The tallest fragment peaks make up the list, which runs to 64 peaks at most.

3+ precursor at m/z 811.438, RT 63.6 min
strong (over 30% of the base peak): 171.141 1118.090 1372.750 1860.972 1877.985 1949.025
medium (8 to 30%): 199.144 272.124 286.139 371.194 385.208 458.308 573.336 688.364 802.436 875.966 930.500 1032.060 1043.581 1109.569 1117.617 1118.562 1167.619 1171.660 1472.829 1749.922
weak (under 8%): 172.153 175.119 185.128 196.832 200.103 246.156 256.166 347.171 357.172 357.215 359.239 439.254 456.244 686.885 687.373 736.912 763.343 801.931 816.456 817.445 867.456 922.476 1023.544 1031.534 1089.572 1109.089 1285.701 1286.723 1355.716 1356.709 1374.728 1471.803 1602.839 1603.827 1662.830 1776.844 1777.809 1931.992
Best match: VVGDLAQFMVSNKLNKDDVLAR
Estimated probability: 0.99
PTMs: none
Bonds covered: 18 of 21
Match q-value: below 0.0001
Protein: Pyruvate carboxylase (SMACR_05967, A0A8S8ZUM7)
Taxon: Sordaria macrospora
Neutral mass: 2431.292 Da
Order not shown by the fragments: S11-K13
Peak identities: 175.12 is y1, 246.16 is y2, 359.24 is y3, 458.31 is y4, 573.34 is y5, 688.36 is y6, 816.46 is y7, 930.50 is y8, 1043.58 is y9, 1372.75 is y12, 686.89 is y12^2+, 1471.80 is y13, 1602.84 is y14, 801.93 is y14^2+, 1749.92 is y15, 1877.99 is y16, 1949.03 is y17, 199.14 is b2, 256.17 is b3, 371.19 is b4, 1355.72 is y12-17, 1860.97 is y16-17, 1931.99 is y17-17, 185.13 is internal-LA, 200.10 is internal-AQ, 272.12 is internal-VGD, 286.14 is internal-GDL, 347.17 is internal-AQF, 385.21 is internal-VGDL, 1356.71 is y12-17 13C

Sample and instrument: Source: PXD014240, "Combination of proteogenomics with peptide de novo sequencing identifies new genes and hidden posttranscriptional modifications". Species: Sordaria macrospora. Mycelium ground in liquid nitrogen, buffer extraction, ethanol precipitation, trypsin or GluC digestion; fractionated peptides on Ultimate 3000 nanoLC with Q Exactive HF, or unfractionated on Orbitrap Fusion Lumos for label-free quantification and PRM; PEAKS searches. Conditions of this sample: strain: R19027 (wild type); genotype: wild type; genome: PRJNA391581; material: mycelium; time: 7 days; medium: BMM liquid medium; method: trypsin digestion, pH 8. Protein digestion was performed with trypsin.